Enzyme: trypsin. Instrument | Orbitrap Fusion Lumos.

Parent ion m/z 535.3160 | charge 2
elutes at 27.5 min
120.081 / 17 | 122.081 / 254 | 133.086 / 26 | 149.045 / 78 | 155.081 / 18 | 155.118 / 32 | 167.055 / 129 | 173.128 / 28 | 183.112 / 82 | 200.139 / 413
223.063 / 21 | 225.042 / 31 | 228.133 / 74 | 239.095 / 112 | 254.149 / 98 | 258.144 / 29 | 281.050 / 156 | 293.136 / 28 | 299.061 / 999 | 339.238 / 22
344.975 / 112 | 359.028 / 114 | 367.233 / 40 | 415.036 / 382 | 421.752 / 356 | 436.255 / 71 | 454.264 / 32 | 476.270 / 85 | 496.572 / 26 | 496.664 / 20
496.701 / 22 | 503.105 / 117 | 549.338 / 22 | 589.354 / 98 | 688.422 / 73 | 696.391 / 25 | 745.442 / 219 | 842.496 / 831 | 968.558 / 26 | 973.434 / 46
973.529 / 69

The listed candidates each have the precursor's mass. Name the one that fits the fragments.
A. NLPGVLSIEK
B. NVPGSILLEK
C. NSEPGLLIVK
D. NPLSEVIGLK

NLPGVLSIEK, listed as A. Match counts for b and y ions: 7 for A, 0 for B, 0 for C and 1 for D.

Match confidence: 99%
Peak labels: 842.496 y8; 200.139 a2; 421.752 y8++; 745.442 y7; 589.354 y5; 254.149 internal PGV; 476.270 y4; 228.133 b2; 688.422 y6; 367.233 internal LPGV; 454.264 internal PGVLS; 258.144 y2-H2O; 155.081 internal PG